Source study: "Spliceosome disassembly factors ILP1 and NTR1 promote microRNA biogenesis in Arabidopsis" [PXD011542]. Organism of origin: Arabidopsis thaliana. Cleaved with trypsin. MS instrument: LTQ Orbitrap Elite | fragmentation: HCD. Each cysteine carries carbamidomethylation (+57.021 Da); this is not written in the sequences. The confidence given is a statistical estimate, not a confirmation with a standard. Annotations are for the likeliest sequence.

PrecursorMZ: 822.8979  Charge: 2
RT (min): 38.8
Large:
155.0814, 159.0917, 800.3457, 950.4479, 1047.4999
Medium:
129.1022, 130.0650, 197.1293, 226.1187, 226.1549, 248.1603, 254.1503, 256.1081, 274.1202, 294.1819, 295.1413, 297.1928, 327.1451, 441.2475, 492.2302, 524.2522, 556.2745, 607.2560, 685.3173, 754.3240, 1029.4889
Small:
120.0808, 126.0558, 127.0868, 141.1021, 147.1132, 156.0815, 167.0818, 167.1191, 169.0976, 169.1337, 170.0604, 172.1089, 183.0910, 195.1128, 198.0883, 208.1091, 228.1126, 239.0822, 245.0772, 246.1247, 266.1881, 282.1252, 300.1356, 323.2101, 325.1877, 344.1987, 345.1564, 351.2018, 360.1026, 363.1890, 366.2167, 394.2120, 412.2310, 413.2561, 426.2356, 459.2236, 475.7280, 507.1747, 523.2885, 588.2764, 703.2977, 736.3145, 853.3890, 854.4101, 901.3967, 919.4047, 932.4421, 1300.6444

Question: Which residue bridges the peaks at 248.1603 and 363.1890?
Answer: Observed difference: 115.0287. Matching residue: aspartate (D). Residue mass: 115.0269.

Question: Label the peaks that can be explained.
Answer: imm(F) 120.0808, int. PG-CO 127.0868, y1-H2O 129.1022, int. AP-CO 141.1021, y1 147.1132, int. PG 155.0814, imm(W) 159.0917, int. PP-CO 167.1191, int. AP 169.0976, int. VP-CO 169.1337, int. PP 195.1128, int. VP 197.1293, int. APG 226.1187, int. DE 245.0772, a2 246.1247, y2 248.1603, int. PGV 254.1503, b2-H2O 256.1081, b2 274.1202, int. VPP 294.1819, int. APGV 325.1877, b3-H2O 327.1451, int. PVF 344.1987, b3 345.1564, int. PGVP 351.2018, int. DED 360.1026, y3 363.1890, int. PPVF 441.2475, int. PVFD 459.2236, y8^2 475.7280, y4 492.2302, int. FDED 507.1747, y9^2 524.2522, int. PPVFD 556.2745, y5 607.2560, int. PPVFDE 685.3173, int. PVFDED 703.2977, y6-H2O 736.3145, y6 754.3240, y7 853.3890, y8-H2O 932.4421, y8 950.4479, y9-H2O 1029.4889, y9 1047.4999, y12 1300.6444

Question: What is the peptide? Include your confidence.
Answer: WSAPGVPPVFDEDTK
Assignment confidence: 0.99

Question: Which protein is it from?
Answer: Endoribonuclease Dicer homolog 1 (DCL1, Q9SP32), residues 1441 to 1455; the same sequence is also encoded elsewhere (other genes: 3).

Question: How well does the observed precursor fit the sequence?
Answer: Expected m/z 822.8988; deviation -1.1 ppm.

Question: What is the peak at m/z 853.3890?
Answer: The signal at m/z 853.3890 corresponds to y7, namely the last 7 residues (VFDEDTK), charge 1+.